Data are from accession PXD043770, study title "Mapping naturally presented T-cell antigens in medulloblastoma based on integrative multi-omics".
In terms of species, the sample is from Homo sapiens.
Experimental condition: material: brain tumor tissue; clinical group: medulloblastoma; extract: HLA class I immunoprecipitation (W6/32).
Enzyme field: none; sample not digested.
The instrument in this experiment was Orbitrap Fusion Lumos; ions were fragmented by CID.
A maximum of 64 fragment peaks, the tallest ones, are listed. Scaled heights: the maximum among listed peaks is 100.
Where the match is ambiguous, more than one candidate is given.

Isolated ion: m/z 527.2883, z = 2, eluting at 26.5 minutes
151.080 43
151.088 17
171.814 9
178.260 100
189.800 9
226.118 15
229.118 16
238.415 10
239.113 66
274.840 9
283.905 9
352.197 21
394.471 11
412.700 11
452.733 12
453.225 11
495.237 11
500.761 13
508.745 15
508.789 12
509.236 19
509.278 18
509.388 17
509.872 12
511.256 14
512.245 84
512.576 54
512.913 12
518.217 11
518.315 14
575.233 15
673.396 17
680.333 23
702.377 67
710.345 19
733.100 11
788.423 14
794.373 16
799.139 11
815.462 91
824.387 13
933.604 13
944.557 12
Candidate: THLEAQNKI, about even, 50% / THIEAQNKI, about even, 50%
I/L variants: identical fragment masses.
Measured neutral mass: 1052.562 Da
Fragment assignments under the best match:
151.080 43 ?
151.088 17 ?
171.814 9 ?
178.260 100 ?
189.800 9 ?
226.118 15 ?
229.118 16 ?
238.415 10 ?
239.113 66 b2
274.840 9 ?
283.905 9 ?
352.197 21 b3
394.471 11 ?
412.700 11 ?
452.733 12 b8-18(2+)
453.225 11 b8-17(2+)
495.237 11 ?
500.761 13 ?
508.745 15 ?
508.789 12 ?
509.236 19 ?
509.278 18 ?
509.388 17 ?
509.872 12 ?
511.256 14 ?
512.245 84 ?
512.576 54 ?
512.913 12 ?
518.217 11 ?
518.315 14 ?
575.233 15 ?
673.396 17 ?
680.333 23 b6
702.377 67 y6
710.345 19 ?
733.100 11 ?
788.423 14 ?
794.373 16 b7
799.139 11 ?
815.462 91 y7
824.387 13 ?
933.604 13 ?
944.557 12 ?